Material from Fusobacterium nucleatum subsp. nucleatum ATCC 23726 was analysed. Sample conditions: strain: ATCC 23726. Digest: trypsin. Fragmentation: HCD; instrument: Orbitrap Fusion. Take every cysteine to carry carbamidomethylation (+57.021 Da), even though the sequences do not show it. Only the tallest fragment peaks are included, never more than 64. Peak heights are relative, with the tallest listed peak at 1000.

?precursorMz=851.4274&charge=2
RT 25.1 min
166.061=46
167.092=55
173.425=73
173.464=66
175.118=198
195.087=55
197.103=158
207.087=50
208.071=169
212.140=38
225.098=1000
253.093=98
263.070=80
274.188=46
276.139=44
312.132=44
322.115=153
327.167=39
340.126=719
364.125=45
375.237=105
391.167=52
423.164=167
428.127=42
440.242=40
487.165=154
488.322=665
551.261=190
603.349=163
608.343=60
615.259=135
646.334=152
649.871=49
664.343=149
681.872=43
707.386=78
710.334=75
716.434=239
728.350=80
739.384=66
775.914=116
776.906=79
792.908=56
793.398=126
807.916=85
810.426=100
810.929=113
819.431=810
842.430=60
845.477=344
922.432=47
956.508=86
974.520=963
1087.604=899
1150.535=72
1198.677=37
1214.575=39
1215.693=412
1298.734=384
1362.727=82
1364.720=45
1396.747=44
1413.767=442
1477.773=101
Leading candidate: SHDM(+15.99)KIEELDLTVR (prob. 99%)
Mods: oxidation on M4
Formula: C71H120N20O26S
Precursor error: -0.1 ppm
Cleavages seen: 13 of 13
Source protein: DNA-directed RNA polymerase subunit alpha (rpoA, Q8RE44)
Position in protein: 257-270
Species: Fusobacterium nucleatum
Neutral mass: 1700.840 Da
Residues whose order the peaks leave open: none
Matched peaks: y1 at 175.118 | a2 at 197.103 | b2-H2O at 207.087 | b2 at 225.098 | int. HD at 253.093 | int. DM(+15.99) at 263.070 | y2 at 274.188 | int. M(+15.99)K at 276.139 | a3 at 312.132 | b3-H2O at 322.115 | b3 at 340.126 | y3 at 375.237 | int. DM(+15.99)K at 391.167 | b4-CH4SO at 423.164 | b4 at 487.165 | y4 at 488.322 | b5-CH4SO at 551.261 | y5 at 603.349 | b5 at 615.259 | y11-CH4SO++ at 649.871 | b6-CH4SO at 664.343 | y11++ at 681.872 | y12-CH4SO++ at 707.386 | b6-H2O at 710.334 | y6 at 716.434 | b6 at 728.350 | y12++ at 739.384 | y13-CH4SO++ at 775.914 | y13++ at 807.916 | p-CH4SO++ at 819.431 | p-H2O++ at 842.430 | y7 at 845.477 | b8-CH4SO at 922.432 | y8-H2O at 956.508 | y8 at 974.520 | y9 at 1087.604 | b10-CH4SO at 1150.535 | y10-NH3 at 1198.677 | y10 at 1215.693 | y11-CH4SO at 1298.734 | y11 at 1362.727 | y12-CH4SO at 1413.767 | y12 at 1477.773